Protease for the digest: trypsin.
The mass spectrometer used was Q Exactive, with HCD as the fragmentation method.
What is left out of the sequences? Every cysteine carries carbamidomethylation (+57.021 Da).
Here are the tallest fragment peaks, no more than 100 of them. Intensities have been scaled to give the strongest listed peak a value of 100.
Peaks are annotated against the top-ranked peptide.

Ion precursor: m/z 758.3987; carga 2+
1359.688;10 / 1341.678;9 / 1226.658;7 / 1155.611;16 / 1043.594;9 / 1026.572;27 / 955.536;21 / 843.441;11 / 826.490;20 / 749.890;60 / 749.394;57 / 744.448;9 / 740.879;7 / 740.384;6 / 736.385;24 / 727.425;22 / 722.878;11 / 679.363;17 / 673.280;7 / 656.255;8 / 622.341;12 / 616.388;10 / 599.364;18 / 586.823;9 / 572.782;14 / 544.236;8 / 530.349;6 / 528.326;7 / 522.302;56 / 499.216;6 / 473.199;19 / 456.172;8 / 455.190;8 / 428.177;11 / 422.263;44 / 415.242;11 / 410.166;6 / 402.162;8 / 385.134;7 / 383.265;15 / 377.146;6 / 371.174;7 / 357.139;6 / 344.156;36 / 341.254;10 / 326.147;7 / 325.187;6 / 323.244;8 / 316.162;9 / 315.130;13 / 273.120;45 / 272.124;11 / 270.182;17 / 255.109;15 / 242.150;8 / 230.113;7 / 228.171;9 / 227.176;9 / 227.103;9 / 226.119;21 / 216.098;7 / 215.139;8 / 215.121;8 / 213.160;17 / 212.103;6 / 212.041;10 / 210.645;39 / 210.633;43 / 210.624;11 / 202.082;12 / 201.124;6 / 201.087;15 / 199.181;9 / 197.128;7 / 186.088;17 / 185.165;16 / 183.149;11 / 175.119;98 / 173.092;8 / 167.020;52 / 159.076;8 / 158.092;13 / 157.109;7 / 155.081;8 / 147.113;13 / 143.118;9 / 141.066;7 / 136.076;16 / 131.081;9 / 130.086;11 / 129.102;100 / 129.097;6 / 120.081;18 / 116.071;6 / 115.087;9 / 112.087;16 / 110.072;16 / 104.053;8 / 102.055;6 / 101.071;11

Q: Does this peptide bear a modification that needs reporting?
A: No modification to report.

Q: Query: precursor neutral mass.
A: 1514.783 Da, found by subtracting 1.00728 from the m/z and multiplying the difference by 2.

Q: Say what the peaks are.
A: {"y1": 175.119, "y5": 616.388, "y6": 744.448, "y7^2+": 422.263, "y9": 1043.594, "y9^2+": 522.302, "y10^2+": 586.823, "y11^2+": 622.341, "y12^2+": 679.363, "y13^2+": 722.878, "b2": 159.076, "b3": 273.120, "b4": 344.156, "b5": 473.199, "b6": 544.236, "b7": 673.280, "b13": 1341.678, "y1-18": 157.109, "y1-17": 158.092, "y3-17": 415.242, "y4-17": 528.326, "y5-17": 599.364, "y6-17": 727.425, "y7-17": 826.490, "y8-17": 955.536, "y9-17": 1026.572, "y10-17": 1155.611, "y11-17": 1226.658, "b2-18": 141.066, "b3-18": 255.109, "b4-18": 326.147, "b5-18": 455.190, "b5-17": 456.172, "b7-17": 656.255, "a2": 131.081, "a4": 316.162, "precursor-18^2+": 749.394, "precursor-17^2+": 749.890, "AE-28 internal": 173.092, "NA internal": 186.088, "LT-18 internal": 197.128, "AE internal": 201.087, "SN internal": 202.082, "LT internal": 215.139, "AEA internal": 272.124, "NAE internal": 315.130, "SNAE internal": 402.162, "immonium Q": 101.071, "immonium E": 102.055, "immonium R-17": 112.087}

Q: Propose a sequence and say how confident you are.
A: ASNAEAEVQALTRR
Reliability: 99%

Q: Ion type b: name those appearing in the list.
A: b2, b3, b4, b5, b6, b7 and b13.

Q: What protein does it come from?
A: Tropomyosin (A0A1I8H8N3), residues 127 to 140; the same sequence is also encoded elsewhere (other genes: 4).

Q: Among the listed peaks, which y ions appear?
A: y1, y5, y6, y7, y9, y10, y11, y12 and y13.

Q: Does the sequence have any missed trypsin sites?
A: Cleavage was missed after R13, for a total of 1.